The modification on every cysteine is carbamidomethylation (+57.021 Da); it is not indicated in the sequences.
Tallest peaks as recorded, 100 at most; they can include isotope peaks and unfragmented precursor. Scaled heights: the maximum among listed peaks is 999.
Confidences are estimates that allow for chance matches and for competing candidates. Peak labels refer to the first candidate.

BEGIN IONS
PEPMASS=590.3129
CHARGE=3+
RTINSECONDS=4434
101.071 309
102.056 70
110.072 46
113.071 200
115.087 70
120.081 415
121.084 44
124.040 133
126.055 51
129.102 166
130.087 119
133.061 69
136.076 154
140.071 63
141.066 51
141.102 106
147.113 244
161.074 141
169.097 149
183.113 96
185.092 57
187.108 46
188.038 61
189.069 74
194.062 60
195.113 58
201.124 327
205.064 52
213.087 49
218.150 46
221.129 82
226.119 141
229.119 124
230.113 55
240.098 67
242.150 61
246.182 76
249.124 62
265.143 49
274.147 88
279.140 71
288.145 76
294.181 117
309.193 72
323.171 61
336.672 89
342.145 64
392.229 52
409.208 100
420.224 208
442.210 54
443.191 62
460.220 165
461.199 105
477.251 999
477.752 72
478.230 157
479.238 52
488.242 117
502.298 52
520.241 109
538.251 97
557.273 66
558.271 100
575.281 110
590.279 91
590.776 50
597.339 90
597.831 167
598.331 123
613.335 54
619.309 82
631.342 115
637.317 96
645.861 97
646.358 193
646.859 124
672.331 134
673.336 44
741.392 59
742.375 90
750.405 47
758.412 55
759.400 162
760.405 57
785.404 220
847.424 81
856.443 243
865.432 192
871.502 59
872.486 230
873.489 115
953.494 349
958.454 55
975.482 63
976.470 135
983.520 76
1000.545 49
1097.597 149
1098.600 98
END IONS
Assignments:
* 147.11 = y1
* 246.18 = y2
* 502.30 = y4
* 631.34 = y5
* 759.40 = y6
* 872.49 = y7
* 1000.55 = y8
* 1097.60 = y9
* 597.83 = y10 2+
* 646.36 = y11 2+
* 230.11 = b2
* 478.23 = b4
* 575.28 = b5
* 672.33 = b6
* 129.10 = y1-H2O
* 130.09 = y1-NH3
* 742.38 = y6-NH3
* 983.52 = y8-NH3
* 213.09 = b2-NH3
* 460.22 = b4-H2O
* 461.20 = b4-NH3
* 557.27 = b5-H2O
* 101.07 = a1
* 323.17 = internal PPQ
* 420.22 = internal PPPQ
* 120.08 = F immonium
* 121.08 = F immonium iso1
* 598.33 = y10 2+ iso1
* 646.86 = y11 2+ iso1
* 673.34 = b6 iso1
* 760.41 = y6 iso1
* 873.49 = y7 iso1
* 1098.60 = y9 iso1
Call: QTFTPPPQLQQ[+0.9840]QQVK [0.70]; else QTFTPPPQLQ[+0.9840]QQQVK [0.15]; else QTFTPPPQLQQQQ[+0.9840]VK [0.10]; else QTFTPPPQLQQQ[+0.9840]QVK [0.05]
The fragments leave the site open.
Protein match: Small proline-rich protein 3 (SPRR3, Q9UBC9) | Precursor neutral mass: 1767.917 Da

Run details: Sample origin: Homo sapiens. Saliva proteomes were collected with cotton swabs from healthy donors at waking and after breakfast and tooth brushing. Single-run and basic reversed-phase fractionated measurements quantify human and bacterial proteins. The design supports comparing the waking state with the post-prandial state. Digestion was done with trypsin. The peptide ions were fragmented by HCD.